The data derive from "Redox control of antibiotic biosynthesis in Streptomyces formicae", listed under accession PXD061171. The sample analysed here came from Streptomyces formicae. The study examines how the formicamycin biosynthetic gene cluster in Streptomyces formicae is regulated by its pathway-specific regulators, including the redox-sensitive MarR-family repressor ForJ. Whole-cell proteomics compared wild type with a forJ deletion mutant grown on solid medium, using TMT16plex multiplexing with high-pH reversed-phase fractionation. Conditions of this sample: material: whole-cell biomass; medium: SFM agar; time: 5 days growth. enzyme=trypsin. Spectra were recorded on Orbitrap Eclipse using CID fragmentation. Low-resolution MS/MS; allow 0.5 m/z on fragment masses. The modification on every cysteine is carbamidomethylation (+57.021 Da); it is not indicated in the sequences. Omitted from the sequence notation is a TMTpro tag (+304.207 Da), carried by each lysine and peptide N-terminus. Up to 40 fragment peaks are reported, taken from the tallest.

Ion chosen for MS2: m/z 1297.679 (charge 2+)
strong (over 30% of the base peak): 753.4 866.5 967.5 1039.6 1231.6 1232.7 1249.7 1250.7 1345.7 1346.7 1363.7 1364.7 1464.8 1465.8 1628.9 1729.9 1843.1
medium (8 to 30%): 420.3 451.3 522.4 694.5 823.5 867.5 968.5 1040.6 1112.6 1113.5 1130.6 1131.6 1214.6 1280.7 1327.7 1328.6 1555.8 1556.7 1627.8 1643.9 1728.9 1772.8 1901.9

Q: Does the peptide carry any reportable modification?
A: No.

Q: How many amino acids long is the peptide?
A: Residue count: 18.

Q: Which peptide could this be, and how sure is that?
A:
- DGFELTYTNPLSEETAAK (confidence 0.99)

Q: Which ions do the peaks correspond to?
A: b1 at 420.3; y1 at 451.3; y2 at 522.4; y4 at 694.5; b4 at 753.4; y5 at 823.5; b5 at 866.5; b5 isotope at 867.5; b6 at 967.5; b6 isotope at 968.5; y7 at 1039.6; y7 isotope at 1040.6; b7-H2O at 1112.6; b7-NH3 at 1113.5; b7 at 1130.6; b8-NH3 at 1214.6; b8 at 1231.6; y9-NH3 at 1232.7; y9 at 1249.7; b9-H2O at 1327.7; b9-NH3 at 1328.6; b9 at 1345.7; y10-NH3 at 1346.7; y10 at 1363.7; y11 at 1464.8; b11 at 1555.8; y12 at 1627.8; y13 at 1728.9